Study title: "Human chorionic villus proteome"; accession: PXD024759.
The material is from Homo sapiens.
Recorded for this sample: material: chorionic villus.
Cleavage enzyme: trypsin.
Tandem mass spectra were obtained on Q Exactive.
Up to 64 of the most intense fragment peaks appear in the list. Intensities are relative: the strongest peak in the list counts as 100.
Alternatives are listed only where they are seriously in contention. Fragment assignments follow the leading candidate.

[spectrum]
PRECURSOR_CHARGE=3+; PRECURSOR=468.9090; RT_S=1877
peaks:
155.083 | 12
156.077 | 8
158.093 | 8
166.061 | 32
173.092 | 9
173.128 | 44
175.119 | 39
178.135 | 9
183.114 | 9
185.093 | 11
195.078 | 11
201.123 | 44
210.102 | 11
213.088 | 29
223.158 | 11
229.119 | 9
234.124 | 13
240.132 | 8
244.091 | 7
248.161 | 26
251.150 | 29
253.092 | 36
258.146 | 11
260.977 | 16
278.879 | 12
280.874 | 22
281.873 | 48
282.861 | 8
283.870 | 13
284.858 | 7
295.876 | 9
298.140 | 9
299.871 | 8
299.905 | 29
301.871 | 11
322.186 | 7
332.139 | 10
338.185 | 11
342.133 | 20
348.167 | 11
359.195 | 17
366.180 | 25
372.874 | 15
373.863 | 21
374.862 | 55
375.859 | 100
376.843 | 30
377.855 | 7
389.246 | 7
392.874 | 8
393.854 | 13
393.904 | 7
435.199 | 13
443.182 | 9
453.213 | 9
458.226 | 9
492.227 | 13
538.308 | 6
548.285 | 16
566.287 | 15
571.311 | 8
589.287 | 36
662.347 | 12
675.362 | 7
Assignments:
- y2 +TK, 248.16
- y4 +DE, 492.23
- y5 +P, 589.29
- b2 +IH, 251.15
- b3 +D, 366.18
- b4++ +L, 240.13
- b5 +S, 566.29
- y3-H2O, 359.20
- b3-H2O, 348.17
- b5-H2O, 548.29
- a2, 223.16
- a3, 338.19
Assignment: IHDLSLHPDETK, probability 0.99
Mods: none
Monoisotopic mass: 1403.7045 Da
Mass error: +0.5 ppm
Bond coverage: 7 of 11
Organism: Homo sapiens
Residues whose order the peaks leave open: I1-H2, L6-H7, D9-E10, T11-K12